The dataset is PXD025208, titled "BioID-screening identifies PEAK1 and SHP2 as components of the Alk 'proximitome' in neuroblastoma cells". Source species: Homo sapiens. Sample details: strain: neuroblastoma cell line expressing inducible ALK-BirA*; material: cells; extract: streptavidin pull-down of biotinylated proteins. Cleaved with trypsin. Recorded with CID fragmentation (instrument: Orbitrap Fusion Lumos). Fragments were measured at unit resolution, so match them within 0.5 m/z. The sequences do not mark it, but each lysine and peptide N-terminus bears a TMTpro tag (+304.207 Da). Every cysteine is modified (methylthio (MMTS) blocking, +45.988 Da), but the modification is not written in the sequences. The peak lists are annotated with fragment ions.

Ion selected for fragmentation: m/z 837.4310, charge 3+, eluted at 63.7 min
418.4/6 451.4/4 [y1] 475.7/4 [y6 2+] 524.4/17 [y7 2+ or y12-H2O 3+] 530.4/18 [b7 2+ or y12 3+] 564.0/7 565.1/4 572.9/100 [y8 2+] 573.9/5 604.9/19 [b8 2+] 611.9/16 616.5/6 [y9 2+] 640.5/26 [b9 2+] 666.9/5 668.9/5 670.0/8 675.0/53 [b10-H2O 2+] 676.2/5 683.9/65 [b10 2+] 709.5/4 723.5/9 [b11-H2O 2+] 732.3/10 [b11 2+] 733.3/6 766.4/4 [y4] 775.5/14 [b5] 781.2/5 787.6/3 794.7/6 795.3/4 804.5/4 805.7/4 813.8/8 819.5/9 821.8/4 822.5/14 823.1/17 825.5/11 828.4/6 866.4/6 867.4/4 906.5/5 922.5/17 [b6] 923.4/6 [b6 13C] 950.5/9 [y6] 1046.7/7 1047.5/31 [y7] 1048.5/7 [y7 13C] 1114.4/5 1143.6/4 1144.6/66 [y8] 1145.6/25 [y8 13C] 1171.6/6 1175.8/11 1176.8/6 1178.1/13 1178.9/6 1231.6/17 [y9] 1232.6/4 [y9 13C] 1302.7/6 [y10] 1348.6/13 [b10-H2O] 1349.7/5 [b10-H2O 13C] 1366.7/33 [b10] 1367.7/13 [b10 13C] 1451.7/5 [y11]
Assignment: GVNTVFHCASPPPSSNNK
Match probability: 99%
Modifications: only the fixed ones | Calculated mass: 2509.2703 Da | Explained intensity: 72% | Species: Homo sapiens | Measured neutral mass: 2509.271 Da